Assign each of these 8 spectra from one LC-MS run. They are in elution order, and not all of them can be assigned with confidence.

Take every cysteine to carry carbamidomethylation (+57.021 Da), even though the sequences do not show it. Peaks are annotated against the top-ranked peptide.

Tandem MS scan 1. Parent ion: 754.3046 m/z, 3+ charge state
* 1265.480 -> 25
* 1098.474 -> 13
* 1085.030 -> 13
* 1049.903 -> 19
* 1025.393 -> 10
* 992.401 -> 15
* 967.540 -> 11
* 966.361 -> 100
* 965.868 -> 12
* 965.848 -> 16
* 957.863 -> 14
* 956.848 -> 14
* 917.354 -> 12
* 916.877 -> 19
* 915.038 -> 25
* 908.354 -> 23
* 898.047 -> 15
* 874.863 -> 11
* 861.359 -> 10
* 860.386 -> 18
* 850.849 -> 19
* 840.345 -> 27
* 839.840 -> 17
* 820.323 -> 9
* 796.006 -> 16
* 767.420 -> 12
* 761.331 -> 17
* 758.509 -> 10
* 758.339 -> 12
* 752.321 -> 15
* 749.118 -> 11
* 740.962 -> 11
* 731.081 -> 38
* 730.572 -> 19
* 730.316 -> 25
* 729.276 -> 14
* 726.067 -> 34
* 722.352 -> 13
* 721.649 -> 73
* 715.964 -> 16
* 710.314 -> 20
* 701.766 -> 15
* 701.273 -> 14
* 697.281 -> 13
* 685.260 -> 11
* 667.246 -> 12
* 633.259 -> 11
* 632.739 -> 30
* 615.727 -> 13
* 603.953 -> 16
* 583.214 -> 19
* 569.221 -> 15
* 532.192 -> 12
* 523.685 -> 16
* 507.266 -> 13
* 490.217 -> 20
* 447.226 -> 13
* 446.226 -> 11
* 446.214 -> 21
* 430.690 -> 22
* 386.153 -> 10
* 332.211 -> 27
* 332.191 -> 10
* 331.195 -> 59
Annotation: y3 +PSK at 331.195 | y4 +D at 446.226 | y8 at 860.386 | y8^2+ at 430.690 | y15^2+ at 839.840 | b5 at 583.214 | b11^2+ at 632.739 | b12^2+ +H at 701.273 | b15^2+ +PMA at 850.849 | b16^2+ +D at 908.354 | b17^2+ +D at 965.868 | y9-18^2+ at 490.217 | y17-18^2+ at 992.401 | b8-18 at 820.323 | b17-98^2+ at 916.877 | b17-18^2+ at 956.848 | precursor-98^3+ at 721.649 | y15^2+ isotope at 840.345
Peptide: TASRS[Phospho]PASCHEHPMADDPSK
ID confidence: 55%
Alternative assignments: TAS[Phospho]RSPASCHEHPMADDPSK, 20%; T[Phospho]ASRSPASCHEHPMADDPSK, 5%; TASRSPAS[Phospho]CHEHPMADDPSK, 5%
Protein's organism: Homo sapiens

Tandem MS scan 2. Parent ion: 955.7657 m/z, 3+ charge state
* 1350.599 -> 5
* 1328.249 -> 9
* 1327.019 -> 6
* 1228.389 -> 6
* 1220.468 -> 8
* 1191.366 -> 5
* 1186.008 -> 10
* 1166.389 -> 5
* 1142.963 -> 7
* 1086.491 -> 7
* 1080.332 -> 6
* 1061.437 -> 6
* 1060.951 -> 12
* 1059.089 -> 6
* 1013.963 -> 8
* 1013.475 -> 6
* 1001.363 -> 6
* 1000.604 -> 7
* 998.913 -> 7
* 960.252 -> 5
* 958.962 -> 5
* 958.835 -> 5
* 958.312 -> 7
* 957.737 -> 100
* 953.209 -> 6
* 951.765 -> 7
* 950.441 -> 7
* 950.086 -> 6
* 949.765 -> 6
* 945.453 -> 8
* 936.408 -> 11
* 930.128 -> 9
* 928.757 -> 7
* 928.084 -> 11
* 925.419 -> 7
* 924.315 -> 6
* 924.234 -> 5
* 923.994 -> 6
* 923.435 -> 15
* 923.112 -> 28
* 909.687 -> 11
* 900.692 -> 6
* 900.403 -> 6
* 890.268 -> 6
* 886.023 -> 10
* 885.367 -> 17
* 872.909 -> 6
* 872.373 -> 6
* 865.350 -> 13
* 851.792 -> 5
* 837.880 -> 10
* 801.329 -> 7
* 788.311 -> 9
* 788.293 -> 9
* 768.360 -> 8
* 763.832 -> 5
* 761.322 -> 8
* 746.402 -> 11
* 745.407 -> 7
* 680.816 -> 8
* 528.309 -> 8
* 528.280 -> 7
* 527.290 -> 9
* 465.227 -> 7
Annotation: y5 at 527.290 | y9 at 865.350 | y24^2+ at 1060.951 | y26^2+ +HL at 1186.008 | b7 at 745.407 | b25^2+ at 1086.491 | b19-17^2+ at 837.880 | b20-18^2+ at 872.909 | b21-18^2+ at 923.435 | precursor-98^3+ at 923.112 | precursor-18^3+ at 949.765 | precursor-17^3+ at 950.086
Peptide: APPQTHLPSGASSGTGSASATHGGGS[Phospho]PPGTR
ID confidence: 45%
Alternative assignments: nothing close

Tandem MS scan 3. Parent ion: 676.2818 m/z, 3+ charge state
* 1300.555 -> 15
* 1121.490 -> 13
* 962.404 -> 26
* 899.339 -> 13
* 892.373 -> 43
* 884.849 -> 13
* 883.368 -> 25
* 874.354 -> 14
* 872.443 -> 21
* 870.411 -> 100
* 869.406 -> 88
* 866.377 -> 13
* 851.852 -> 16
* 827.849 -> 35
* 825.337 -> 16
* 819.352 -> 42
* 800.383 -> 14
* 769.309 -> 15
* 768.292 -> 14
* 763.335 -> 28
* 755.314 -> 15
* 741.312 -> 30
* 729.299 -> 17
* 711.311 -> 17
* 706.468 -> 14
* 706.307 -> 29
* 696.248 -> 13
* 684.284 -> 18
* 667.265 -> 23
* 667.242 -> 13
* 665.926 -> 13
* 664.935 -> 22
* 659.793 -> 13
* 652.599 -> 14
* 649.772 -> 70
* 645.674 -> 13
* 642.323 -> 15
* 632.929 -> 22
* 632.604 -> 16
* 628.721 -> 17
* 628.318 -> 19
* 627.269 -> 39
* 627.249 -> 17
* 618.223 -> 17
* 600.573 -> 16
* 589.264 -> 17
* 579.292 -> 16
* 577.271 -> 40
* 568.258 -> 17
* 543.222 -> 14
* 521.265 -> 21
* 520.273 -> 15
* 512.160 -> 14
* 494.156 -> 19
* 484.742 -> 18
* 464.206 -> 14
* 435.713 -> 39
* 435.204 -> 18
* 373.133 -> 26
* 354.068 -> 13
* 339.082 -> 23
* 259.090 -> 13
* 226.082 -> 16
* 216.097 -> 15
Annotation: y5 at 520.273 | y8 +PHD at 869.406 | y8^2+ at 435.204 | y9^2+ +V at 484.742 | y11^2+ +Y[Phospho]S at 649.772 | y12^2+ +I at 706.307 | y13^2+ +N at 763.335 | y14^2+ +E at 827.849 | y15^2+ +E at 892.373 | b3 +NEE at 373.133 | b6 +ENI at 729.299 | y14-17^2+ at 819.352 | y15-18^2+ at 883.368 | b2-18 at 226.082 | a2 at 216.097 | IY[Phospho]SV internal at 543.222
Peptide: NEEENIY[Phospho]SVPHDSTQGK
ID confidence: 99%
Alternative assignments: nothing close
Theoretical neutral mass: 2025.8317 Da | Intensity explained: 35% | Protein's organism: Homo sapiens | Residues whose order the peaks leave open: N1-E2, Y7-S8, P10-D12, S13-K17

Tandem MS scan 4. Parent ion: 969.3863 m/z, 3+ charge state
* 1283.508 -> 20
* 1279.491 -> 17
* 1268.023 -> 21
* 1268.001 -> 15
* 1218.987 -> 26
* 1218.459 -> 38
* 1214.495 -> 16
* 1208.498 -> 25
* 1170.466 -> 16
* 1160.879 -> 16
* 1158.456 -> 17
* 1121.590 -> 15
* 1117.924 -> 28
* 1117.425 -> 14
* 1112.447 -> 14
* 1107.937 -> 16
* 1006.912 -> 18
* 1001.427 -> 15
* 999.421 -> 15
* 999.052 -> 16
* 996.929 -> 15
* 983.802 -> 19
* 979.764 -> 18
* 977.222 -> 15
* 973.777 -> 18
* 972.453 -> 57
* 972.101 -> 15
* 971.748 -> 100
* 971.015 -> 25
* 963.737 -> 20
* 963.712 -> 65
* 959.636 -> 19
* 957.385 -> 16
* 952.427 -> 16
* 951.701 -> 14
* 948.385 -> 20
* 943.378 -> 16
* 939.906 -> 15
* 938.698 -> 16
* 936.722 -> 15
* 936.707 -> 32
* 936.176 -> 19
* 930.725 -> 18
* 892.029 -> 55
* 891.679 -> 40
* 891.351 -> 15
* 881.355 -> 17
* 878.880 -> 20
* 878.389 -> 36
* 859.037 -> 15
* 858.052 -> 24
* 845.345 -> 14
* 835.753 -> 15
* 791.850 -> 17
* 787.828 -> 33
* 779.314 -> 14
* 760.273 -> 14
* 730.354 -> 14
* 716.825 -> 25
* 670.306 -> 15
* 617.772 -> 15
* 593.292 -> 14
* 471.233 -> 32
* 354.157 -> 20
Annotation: y19^2+ at 1117.425 | y21^2+ +DS at 1218.459 | y22^2+ +V at 1268.001 | y23^3+ +H at 891.351 | b4 at 471.233 | b14^2+ at 787.828 | b15^2+ +D at 845.345 | y11-98^2+ at 617.772 | y22-98^2+ at 1218.987 | b3-18 at 354.157 | b14-17^2+ at 779.314 | precursor-98^3+ at 936.722 | precursor-17^3+ at 963.712 | y23^3+ isotope at 891.679 | y19^2+ isotope at 1117.924
Peptide: FSHVDSPNSECKGEDATDDQFES[Phospho]PK
ID confidence: 45%
Alternative assignments: FSHVDSPNSECKGEDAT[Phospho]DDQFESPK, 15%

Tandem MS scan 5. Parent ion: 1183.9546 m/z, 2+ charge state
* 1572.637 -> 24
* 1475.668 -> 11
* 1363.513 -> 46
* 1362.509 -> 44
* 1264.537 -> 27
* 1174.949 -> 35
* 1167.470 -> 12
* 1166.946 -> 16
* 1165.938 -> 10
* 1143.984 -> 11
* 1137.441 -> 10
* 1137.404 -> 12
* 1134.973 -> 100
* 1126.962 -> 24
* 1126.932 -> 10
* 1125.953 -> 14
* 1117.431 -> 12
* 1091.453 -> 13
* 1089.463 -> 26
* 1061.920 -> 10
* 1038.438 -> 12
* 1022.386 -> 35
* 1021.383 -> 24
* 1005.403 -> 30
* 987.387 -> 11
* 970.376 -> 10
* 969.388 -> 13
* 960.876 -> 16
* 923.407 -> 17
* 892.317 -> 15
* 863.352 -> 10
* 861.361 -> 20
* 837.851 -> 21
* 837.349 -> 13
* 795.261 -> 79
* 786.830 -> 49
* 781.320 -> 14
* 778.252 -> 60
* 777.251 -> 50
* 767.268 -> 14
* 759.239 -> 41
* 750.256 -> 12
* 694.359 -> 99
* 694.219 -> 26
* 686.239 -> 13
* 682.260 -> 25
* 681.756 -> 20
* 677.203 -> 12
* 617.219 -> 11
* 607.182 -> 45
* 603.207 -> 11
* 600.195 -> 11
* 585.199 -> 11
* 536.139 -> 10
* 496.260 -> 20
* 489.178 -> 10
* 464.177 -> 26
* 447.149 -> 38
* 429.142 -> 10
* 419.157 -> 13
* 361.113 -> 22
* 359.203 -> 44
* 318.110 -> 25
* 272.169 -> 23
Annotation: y2 +PR at 272.169 | y3 +S at 359.203 | y4 +H at 496.260 | y6 +PT at 694.359 | y7 +S[Phospho] at 861.361 | y8 +C at 1021.383 | y11 +PED at 1362.509 | y11^2+ at 681.756 | y13 +PL at 1572.637 | y13^2+ at 786.830 | y14^2+ +T at 837.349 | y16^2+ +CS at 960.876 | b3 +DMA at 318.110 | b4 +E at 447.149 | b5 +C at 607.182 | b6 +S at 694.219 | b7 +T at 795.261 | b8 +P at 892.317 | b9 +L at 1005.403 | y8-98 at 923.407 | y9-98 at 1038.438 | y10-98 at 1167.470 | y11-98 at 1264.537 | y19-18^2+ at 1117.431 | b4-18 at 429.142 | b7-18 at 777.251 | b9-18 at 987.387 | a4 at 419.157 | a7 at 767.268 | precursor-98^2+ at 1134.973 | precursor-18^2+ at 1174.949 | AEC internal at 361.113 | y11^2+ isotope at 682.260 | y14^2+ isotope at 837.851 | y11 isotope at 1363.513
Peptide: DMAECSTPLPEDCS[Phospho]PTHSPR
ID confidence: 99%
Alternative assignments: nothing close
Theoretical neutral mass: 2365.9014 Da | Intensity explained: 69% | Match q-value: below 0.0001 | Protein's organism: Homo sapiens | Residues whose order the peaks leave open: D1-A3, P10-D12, P15-T16, P19-R20

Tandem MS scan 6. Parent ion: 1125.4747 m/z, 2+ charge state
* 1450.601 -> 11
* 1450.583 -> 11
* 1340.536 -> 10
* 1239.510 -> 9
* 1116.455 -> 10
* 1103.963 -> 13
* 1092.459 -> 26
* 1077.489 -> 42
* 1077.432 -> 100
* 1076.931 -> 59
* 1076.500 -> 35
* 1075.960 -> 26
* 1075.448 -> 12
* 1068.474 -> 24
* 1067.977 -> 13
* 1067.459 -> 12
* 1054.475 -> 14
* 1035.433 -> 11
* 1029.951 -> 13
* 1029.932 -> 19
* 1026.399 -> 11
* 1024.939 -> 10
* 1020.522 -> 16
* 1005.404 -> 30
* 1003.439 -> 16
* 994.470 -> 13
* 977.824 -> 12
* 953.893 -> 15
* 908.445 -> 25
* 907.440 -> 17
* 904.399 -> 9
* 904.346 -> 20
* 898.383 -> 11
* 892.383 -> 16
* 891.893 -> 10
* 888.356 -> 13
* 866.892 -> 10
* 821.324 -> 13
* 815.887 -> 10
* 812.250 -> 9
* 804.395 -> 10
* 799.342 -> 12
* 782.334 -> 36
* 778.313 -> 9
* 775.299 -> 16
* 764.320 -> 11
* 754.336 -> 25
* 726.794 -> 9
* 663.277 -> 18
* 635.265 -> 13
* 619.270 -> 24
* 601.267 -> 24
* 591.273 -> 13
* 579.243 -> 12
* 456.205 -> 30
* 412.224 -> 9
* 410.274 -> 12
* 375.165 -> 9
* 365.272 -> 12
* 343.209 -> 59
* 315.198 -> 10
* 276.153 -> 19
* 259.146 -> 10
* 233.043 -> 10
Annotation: y3 +PAR at 343.209 | y7 at 821.324 | y9 +PS at 1005.404 | y10 +S at 1092.459 | y11 +F at 1239.510 | b4 at 456.205 | b5 +Y at 619.270 | b6 +Y at 782.334 | y4-98 at 412.224 | y9-98 at 907.440 | y10-98 at 994.470 | y13-18 at 1450.601 | b5-18 at 601.267 | b6-18 at 764.320 | b7-18 at 892.383 | a5 at 591.273 | a6 at 754.336 | precursor-98^2+ at 1076.500 | precursor-18^2+ at 1116.455
Peptide: TPEQYYQTFSPSSSHS[Phospho]PAR
ID confidence: 95%
Alternative assignments: nothing close
Theoretical neutral mass: 2248.9426 Da | Intensity explained: 35% | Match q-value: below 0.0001 | Protein's organism: Homo sapiens | Residues whose order the peaks leave open: T1-Q4, Q7-T8, P11-S12, S13-S16, P17-R19

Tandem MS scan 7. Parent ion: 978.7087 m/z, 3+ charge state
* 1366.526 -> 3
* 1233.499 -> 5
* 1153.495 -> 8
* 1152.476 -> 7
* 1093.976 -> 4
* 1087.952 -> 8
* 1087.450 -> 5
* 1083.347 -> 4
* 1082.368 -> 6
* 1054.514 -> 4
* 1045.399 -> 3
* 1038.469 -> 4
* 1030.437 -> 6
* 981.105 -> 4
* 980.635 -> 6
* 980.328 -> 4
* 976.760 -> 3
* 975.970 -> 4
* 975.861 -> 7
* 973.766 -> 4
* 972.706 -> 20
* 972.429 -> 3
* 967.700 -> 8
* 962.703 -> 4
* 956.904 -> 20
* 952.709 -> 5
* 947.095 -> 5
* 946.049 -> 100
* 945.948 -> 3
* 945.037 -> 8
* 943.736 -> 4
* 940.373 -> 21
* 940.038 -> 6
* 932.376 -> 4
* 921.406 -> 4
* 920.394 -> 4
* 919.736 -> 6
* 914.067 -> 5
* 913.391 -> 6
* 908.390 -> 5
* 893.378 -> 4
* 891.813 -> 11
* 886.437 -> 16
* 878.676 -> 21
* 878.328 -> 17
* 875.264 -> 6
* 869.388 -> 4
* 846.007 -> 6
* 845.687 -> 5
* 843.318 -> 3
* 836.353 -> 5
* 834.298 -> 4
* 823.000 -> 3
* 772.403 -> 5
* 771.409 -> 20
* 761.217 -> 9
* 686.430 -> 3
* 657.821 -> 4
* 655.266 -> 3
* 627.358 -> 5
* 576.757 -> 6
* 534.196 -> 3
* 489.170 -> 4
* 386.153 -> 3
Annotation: y5 at 627.358 | y7 +GS at 771.409 | y8 +D at 886.437 | y10^2+ +S[Phospho]V at 576.757 | y16^2+ at 956.904 | y17^2+ +F at 1030.437 | y18^2+ +N at 1087.450 | y20^2+ +YE at 1233.499 | b5 at 761.217 | b6 +N at 875.264 | b12^2+ at 834.298 | b13^2+ +D at 891.813 | b16^2+ +S[Phospho]VD at 1082.368 | y10-98 at 1054.514 | y18-98^2+ at 1038.469 | b4-98 at 534.196 | b15-98^2+ at 975.861 | precursor-98^3+ at 946.049 | precursor-18^3+ at 972.706 | y18^2+ isotope at 1087.952
Peptide: WDS[Phospho]YENFNQHHEDS[Phospho]VDGSLTHTR
ID confidence: 80%
Alternative assignments: WDSY[Phospho]ENFNQHHEDS[Phospho]VDGSLTHTR, 10%
Protein's organism: Homo sapiens

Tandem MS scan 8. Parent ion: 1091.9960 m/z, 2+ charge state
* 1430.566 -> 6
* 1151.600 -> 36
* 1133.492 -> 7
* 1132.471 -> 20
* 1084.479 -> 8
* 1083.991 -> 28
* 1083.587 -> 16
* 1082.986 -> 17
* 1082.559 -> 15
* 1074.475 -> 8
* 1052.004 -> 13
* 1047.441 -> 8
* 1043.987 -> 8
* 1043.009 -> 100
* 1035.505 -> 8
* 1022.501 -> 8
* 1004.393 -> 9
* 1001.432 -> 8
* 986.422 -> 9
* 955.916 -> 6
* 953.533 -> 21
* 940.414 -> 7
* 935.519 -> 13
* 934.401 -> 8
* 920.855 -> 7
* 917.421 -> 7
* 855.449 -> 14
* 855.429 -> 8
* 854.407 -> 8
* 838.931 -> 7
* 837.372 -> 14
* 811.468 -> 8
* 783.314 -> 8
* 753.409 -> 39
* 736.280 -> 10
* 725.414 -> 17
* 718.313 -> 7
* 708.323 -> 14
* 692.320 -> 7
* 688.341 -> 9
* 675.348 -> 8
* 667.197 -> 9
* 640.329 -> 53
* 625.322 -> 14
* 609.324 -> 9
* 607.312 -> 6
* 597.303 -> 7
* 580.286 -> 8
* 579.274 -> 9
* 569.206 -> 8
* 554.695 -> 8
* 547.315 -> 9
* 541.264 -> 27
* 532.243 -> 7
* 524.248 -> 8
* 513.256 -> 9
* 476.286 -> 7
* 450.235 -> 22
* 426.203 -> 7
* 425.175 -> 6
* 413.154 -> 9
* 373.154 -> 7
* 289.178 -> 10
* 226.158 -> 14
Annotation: y4 at 450.235 | y5 +E at 579.274 | y6 +E at 708.323 | y7 +E at 837.372 | y8 +P at 934.401 | y12 at 1430.566 | b2 +KP at 226.158 | b5 +DAE at 541.264 | b6 +V at 640.329 | b7 +L at 753.409 | b9 +TV at 953.533 | b10 +E at 1082.559 | y10-98 at 1132.471 | b9-18 at 935.519 | b11-98 at 1151.600 | a7 at 725.414 | precursor-98^2+ at 1043.009 | precursor-18^2+ at 1082.986
Peptide: KPDAEVLTVES[Phospho]PEEEAMTK
ID confidence: 99%
Alternative assignments: nothing close
Theoretical neutral mass: 2181.9752 Da | Intensity explained: 52% | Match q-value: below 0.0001 | Protein's organism: Homo sapiens | Residues whose order the peaks leave open: K1-P2, D3-E5, T8-V9, A16-K19

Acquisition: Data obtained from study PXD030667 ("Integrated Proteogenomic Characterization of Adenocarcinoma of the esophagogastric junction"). The sample derives from Homo sapiens. For digestion, trypsin was used. Source instrument: autoflex.